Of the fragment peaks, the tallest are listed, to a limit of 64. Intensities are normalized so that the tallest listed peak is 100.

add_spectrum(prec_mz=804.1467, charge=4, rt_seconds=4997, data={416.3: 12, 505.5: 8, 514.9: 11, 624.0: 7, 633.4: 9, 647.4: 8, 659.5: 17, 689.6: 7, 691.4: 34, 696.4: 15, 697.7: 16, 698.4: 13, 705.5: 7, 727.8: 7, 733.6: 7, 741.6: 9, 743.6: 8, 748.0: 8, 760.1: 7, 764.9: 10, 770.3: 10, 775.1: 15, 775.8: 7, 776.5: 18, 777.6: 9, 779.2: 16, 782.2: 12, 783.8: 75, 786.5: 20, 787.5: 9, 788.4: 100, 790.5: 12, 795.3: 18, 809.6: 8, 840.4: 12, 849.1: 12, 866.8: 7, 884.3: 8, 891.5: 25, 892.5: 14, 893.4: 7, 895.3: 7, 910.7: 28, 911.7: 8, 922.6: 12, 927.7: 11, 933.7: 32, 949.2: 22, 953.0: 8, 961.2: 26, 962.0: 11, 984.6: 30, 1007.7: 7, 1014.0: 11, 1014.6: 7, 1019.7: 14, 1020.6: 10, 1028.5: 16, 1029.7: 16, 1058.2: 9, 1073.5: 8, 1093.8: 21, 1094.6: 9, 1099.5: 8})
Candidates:
#1 (tmtpro)-DLYILM(ox)SHTSGSAAEAFAHTMQDLQR - confident
Modifications: a TMTpro tag on the N-terminus and oxidation on M6
Molecular formula: C132[13C]7H218N36[15N]2O45S2
Calculated mass: 3212.5555 Da
Cleavages seen: 14 of 25
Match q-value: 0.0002
Protein match: Retinol-binding protein 3 (RBP3, P10745)
Residues: 839-864
Organism: Homo sapiens
Order not fixed by the main ion series: D1-Y3, M6-H8, G11-A13, A14-E15, M21-D23, L24-R26
Peaks accounted for: 416.3 is y3+ +LQR; 790.5 is y6+ +MQD; 891.5 is y7+ +T; 1028.5 is y8+ +H; 514.9 is y8++; 1099.5 is y9+ +A; 624.0 is y10++ +F; 910.7 is y17++; 961.2 is y18++ +T; 696.4 is b3+ +(tmtpro)-DLY; 809.6 is b4+ +I; 922.6 is b5+ +L; 647.4 is b8++ +M(ox)SH; 741.6 is b10++ +TS; 849.1 is b13++ +GSA; 949.2 is b15++ +AE; 984.6 is b16++ +A; 1058.2 is b17++ +F; 1093.8 is b18++ +A; 933.7 is b23+++; 659.5 is y5+ or y11++; 892.5 is y7+ isotope

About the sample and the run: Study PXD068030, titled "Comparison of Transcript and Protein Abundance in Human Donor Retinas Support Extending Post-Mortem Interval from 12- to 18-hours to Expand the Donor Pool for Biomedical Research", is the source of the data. The sample comes from Homo sapiens. Recorded for this sample: material: retina (macular punch inferior to fovea); mixed in multiplex: post-mortem interval 12 h and 18 h, 7 donors; fraction: high pH fraction 29% acetonitrile. For digestion, trypsin was used. MS instrument: Orbitrap Eclipse | fragmentation: CID. MS2 resolution: low (0.5 m/z tolerance).